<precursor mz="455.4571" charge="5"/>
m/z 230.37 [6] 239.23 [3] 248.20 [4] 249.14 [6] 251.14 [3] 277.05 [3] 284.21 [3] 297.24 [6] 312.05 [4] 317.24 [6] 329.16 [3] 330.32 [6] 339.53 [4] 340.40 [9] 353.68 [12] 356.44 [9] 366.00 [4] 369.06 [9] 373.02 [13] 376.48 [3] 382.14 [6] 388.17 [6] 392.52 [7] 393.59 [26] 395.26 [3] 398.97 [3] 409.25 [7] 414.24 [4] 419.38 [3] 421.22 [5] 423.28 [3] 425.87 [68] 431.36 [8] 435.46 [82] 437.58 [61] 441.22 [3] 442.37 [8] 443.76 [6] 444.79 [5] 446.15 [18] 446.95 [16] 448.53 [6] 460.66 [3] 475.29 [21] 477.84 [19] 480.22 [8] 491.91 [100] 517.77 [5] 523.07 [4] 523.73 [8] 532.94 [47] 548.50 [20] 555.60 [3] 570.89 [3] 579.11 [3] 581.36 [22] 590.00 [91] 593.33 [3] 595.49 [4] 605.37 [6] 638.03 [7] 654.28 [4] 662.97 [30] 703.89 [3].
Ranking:
1) [TMT6plex]-LHLIYLINDVLHHC[Carbamidomethyl]QR (confidence 99%)
Theoretical neutral mass: 2272.2466 Da
Mass error: +1.1 ppm
Intensity explained: 61%
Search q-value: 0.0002
Protein: Calcium homeostasis endoplasmic reticulum protein (CHERP, Q8IWX8)
Residues: 212-227
Precursor neutral mass: 2272.249 Da
Stretches of unproven order: L1-H2, L11-R16
Marked peaks: 425.87 y6^2 | 475.29 y7^2 | 532.94 y8^2 | 590.00 y9^2 | 393.59 y9^3 | 431.36 y10^3 | 480.22 b2 | 593.33 b3 | 353.68 b4^2 | 435.46 b5^2 | 491.91 b6^2 | 548.50 b7^2 | 662.97 b9^2 | 446.15 y3-NH3

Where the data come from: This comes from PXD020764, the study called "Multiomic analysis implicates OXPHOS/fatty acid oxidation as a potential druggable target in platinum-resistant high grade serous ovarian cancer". Sample: Homo sapiens. Sample details: material: cells; health: high grade serous ovarian cancer; extract: acetyl-lysine peptide enrichment (acetylome); multiplexed conditions: cell line pairs (platinum-sensitive and resistant), carboplatin 8 h, 24 h or vehicle, plus bridge channel. Digestion of the proteins employed trypsin. Instrument: Orbitrap Fusion, CID. Fragment masses are of low resolution, good to about 0.5 m/z.